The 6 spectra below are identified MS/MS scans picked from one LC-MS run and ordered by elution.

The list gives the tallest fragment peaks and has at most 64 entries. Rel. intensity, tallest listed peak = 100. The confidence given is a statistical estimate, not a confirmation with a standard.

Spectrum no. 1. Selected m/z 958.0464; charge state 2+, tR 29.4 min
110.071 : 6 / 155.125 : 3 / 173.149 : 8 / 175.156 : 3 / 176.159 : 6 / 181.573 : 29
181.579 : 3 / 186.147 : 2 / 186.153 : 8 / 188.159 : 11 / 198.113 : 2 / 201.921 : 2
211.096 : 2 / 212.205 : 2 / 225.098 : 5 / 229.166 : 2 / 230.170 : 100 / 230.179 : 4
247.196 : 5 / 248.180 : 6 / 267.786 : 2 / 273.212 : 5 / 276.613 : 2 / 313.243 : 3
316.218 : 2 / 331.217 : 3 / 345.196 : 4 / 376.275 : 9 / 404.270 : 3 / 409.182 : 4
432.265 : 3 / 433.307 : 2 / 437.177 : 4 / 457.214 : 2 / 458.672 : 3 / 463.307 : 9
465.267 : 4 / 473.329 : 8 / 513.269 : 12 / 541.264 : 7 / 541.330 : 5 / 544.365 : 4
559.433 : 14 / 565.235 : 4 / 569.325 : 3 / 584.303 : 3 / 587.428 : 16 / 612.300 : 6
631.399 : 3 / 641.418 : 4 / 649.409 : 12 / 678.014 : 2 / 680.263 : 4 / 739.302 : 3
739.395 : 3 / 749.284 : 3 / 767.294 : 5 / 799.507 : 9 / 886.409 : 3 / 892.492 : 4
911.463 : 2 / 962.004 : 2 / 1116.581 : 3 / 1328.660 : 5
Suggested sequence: [+229.1629]-K[+229.1629]PDSHQDSVSK[+229.1629] (almost certain)
Modified residues: a TMT 6/10/11-plex tag on the N-terminus, a TMT 6/10/11-plex tag on K1 and a TMT 6/10/11-plex tag on K11
Monoisotopic mass: 1914.0779 Da
Protein's organism: Mus musculus
Peak identities: 110.071 immonium H | 230.170 cleaved tag | 376.275 y1+ | 437.177 PDSH internal | 463.307 y2+ | 544.365 y3-H2O+ | 559.433 a1+ | 565.235 PDSHQ internal | 587.428 b1+ | 631.399 y4-H2O+ | 649.409 y4+ | 680.263 PDSHQD internal | 799.507 b3+ | 892.492 y6+ | 1116.581 y8+ | 1328.660 y10+

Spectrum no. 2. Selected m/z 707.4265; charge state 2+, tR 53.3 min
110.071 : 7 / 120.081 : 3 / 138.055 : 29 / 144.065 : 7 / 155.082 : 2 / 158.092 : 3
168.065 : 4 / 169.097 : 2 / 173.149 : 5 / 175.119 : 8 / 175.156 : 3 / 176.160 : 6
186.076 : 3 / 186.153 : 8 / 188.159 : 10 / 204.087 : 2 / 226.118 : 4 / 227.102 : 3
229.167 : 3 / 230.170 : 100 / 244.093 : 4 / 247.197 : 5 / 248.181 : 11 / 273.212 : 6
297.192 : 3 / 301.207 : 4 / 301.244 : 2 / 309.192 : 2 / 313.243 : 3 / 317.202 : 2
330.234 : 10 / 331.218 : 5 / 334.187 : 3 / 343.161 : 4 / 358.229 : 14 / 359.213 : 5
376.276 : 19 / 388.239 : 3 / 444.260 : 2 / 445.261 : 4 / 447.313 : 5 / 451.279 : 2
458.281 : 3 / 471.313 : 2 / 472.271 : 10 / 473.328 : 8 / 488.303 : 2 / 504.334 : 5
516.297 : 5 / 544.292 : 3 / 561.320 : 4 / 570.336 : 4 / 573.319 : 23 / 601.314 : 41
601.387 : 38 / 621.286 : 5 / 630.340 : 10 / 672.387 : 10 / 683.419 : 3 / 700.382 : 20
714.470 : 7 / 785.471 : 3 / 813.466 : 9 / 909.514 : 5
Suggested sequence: [+229.1629]-QNEVLPGAK[+229.1629] (almost certain)
Modified residues: a TMT 6/10/11-plex tag on the N-terminus and a TMT 6/10/11-plex tag on K9
Monoisotopic mass: 1412.8393 Da
Protein's organism: Mus musculus
Peak identities: 226.118 PGA internal | 230.170 cleaved tag | 330.234 a1+ | 343.161 NEV internal | 358.229 b1+ | 376.276 y1+ | 447.313 y2+ | 472.271 b2+ | 504.334 y3+ | 573.319 a3+ | 601.314 b3+ | 601.387 y4+ | 672.387 a4+ | 700.382 b4+ | 714.470 y5+ | 785.471 a5+ | 813.466 b5+

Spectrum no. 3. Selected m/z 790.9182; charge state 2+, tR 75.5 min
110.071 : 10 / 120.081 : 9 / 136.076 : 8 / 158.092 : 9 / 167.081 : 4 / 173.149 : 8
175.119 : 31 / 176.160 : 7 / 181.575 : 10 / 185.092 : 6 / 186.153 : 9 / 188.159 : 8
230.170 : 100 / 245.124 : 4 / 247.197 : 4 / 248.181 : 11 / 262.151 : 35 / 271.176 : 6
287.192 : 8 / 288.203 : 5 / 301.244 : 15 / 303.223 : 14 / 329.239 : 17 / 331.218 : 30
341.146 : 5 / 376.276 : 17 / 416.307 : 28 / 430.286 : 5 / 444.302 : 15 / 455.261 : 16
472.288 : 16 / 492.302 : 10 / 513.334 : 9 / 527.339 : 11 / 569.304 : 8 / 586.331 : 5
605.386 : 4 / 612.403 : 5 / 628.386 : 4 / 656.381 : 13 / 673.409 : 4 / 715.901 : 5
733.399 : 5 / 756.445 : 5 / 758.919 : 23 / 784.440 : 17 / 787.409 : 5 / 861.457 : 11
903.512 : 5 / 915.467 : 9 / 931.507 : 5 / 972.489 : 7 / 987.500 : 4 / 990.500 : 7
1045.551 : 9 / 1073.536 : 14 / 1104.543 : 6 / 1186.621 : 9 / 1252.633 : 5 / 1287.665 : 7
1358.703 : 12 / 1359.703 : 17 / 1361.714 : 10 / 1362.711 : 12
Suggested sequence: [+229.1629]-TIM[+15.9949]EQFNPSLR (almost certain)
Modified residues: a TMT 6/10/11-plex tag on the N-terminus and oxidation on M3
Monoisotopic mass: 1579.8231 Da
Protein's organism: Mus musculus
Peak identities: 120.081 immonium F | 158.092 y1-NH3+ | 175.119 y1+ | 230.170 cleaved tag | 271.176 y2-NH3+ | 288.203 y2+ | 303.223 a1+ | 331.218 b1+ | 416.307 a2+ | 444.302 b2+ | 455.261 y4-NH3+ | 472.288 y4+ | 527.339 b3-CH4SO+ | 569.304 y5-NH3+ | 586.331 y5+ | 656.381 b4-CH4SO+ | 733.399 y6+ | 758.919 parent-CH4SO++ | 784.440 b5-CH4SO+ | 861.457 y7+ | 931.507 b6-CH4SO+ | 972.489 y8-H2O+ | 990.500 y8+ | 1045.551 b7-CH4SO+ | 1073.536 y9-CH4SO+ | 1186.621 y10-CH4SO+

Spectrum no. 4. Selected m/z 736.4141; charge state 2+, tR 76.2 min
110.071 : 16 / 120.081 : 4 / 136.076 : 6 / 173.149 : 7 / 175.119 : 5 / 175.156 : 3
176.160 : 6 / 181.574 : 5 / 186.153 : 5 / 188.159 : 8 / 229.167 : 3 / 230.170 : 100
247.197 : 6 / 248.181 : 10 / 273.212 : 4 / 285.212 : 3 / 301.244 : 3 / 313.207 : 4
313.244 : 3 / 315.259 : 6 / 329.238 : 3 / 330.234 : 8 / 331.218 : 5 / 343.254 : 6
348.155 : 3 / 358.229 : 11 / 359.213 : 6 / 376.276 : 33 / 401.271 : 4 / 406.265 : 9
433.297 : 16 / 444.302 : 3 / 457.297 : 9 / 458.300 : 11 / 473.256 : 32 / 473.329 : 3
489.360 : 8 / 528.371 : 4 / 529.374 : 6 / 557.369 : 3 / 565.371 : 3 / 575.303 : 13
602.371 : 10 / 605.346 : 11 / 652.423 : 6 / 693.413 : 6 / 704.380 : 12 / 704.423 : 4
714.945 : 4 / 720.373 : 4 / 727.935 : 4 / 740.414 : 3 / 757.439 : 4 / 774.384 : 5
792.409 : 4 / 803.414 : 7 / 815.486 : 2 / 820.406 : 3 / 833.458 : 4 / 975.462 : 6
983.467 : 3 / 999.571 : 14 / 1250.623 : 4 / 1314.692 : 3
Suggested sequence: [+229.1629]-QDPSYYLK[+229.1629] (almost certain)
Modified residues: a TMT 6/10/11-plex tag on the N-terminus and a TMT 6/10/11-plex tag on K8
Monoisotopic mass: 1470.8124 Da
Protein's organism: Mus musculus
Peak identities: 136.076 immonium Y | 230.170 cleaved tag | 330.234 a1+ | 348.155 PSY internal | 358.229 b1+ | 376.276 y1+ | 473.256 b2+ | 489.360 y2+ | 652.423 y3+ | 792.409 a5+ | 815.486 y4+ | 820.406 b5+ | 983.467 b6+ | 999.571 y6+

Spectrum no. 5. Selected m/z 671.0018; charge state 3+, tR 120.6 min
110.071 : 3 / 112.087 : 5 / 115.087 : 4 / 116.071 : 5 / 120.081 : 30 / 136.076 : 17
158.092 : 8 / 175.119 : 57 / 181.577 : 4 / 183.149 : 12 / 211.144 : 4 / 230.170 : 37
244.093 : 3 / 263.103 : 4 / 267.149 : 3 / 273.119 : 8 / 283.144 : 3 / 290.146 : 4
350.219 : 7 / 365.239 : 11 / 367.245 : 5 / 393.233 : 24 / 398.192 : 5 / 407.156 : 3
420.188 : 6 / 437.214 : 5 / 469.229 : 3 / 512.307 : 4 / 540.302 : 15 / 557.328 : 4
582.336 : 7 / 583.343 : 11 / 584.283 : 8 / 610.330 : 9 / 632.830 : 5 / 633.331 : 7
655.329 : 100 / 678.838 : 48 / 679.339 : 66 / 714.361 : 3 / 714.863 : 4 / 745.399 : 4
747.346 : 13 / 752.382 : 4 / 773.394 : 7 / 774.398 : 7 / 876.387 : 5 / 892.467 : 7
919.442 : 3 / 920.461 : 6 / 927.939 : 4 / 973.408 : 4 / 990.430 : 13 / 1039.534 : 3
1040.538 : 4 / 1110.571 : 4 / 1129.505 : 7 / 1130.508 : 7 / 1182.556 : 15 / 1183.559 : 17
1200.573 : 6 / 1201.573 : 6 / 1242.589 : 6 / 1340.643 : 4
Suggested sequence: [+229.1629]-YFDPLRNEYFFDR (almost certain)
Modified residues: a TMT 6/10/11-plex tag on the N-terminus
Monoisotopic mass: 2009.9839 Da
Peak identities: 112.087 immonium R-NH3 | 120.081 immonium F | 136.076 immonium Y | 158.092 y1-NH3+ | 175.119 y1+ | 183.149 PL-CO internal | 211.144 PL internal | 230.170 cleaved tag | 244.093 NE internal | 263.103 FD internal | 273.119 y2-NH3+ | 290.146 y2+ | 365.239 a1+ | 367.245 PLR internal | 393.233 b1+ | 407.156 NEY internal | 420.188 y3-NH3+ | 437.214 y3+ | 512.307 a2+ | 540.302 b2+ | 584.283 y4+ | 610.330 PLRNE internal | 632.830 b8++ | 633.331 b8++ isotope | 655.329 b3+ | 678.838 y10++ | 679.339 y10++ isotope | 714.361 b9++ | 714.863 b9++ isotope | 747.346 y5+ | 752.382 b4+ | 773.394 PLRNEY internal | 876.387 y6+ | 973.408 y7-NH3+ | 990.430 y7+ | 1129.505 y8-NH3+ | 1130.508 y8-NH3+ isotope | 1242.589 y9-NH3+

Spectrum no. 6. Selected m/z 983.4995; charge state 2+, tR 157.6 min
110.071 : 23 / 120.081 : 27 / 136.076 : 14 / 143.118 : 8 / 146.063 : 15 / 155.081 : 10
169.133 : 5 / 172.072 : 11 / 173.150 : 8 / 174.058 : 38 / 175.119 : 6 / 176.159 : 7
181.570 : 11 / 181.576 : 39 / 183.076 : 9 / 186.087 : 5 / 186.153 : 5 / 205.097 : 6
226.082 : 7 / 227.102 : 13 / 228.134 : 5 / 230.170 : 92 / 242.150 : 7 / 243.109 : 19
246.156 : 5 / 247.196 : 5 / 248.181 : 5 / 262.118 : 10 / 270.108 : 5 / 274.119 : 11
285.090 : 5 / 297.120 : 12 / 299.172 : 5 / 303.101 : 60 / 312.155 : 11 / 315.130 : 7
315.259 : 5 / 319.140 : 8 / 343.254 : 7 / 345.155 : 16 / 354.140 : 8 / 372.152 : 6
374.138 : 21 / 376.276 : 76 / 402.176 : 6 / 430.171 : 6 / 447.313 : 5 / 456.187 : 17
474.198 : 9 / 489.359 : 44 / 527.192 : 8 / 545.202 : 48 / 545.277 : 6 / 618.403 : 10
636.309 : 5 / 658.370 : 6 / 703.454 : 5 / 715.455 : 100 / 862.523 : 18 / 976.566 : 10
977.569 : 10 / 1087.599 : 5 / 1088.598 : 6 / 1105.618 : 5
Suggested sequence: [+42.0106]-MEANGFGLQNFPELK[+229.1629] (almost certain)
Modified residues: acetylation on the N-terminus and a TMT 6/10/11-plex tag on K15
Monoisotopic mass: 1964.9869 Da
Protein's organism: Mus musculus
Peak identities: 120.081 immonium F | 146.063 a1+ | 172.072 NG internal | 174.058 b1+ | 186.087 AN internal | 205.097 GF internal | 227.102 PE internal | 230.170 cleaved tag | 242.150 LQ internal | 243.109 QN internal | 262.118 NF internal | 285.090 b2-H2O+ | 297.120 EAN-H2O internal | 299.172 GLQ internal | 303.101 b2+ | 315.130 EAN internal | 319.140 NGF internal | 372.152 EANG internal | 374.138 b3+ | 376.276 y1+ | 489.359 y2+ | 527.192 b5-H2O+ | 545.202 b5+ | 618.403 y3+ | 715.455 y4+ | 862.523 y5+ | 976.566 y6+ | 977.569 y6+ isotope | 1087.599 y7-NH3+ | 1088.598 y7-NH3+ isotope

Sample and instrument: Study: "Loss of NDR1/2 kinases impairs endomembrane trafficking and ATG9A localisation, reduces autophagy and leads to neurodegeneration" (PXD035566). The analysed material came from Mus musculus. Conditions of this sample: strain: C57BL/6J background; material: hippocampus; time: postnatal day 20; extract: total proteome (phospho-enrichment flow-through), high-pH reversed-phase fraction; tmt mix: 5 control and 5 Ndr1/2 double knockout hippocampi; fraction: high-pH fraction 4. The digest was prepared with trypsin. Fragmentation by HCD; spectra measured on Orbitrap Eclipse.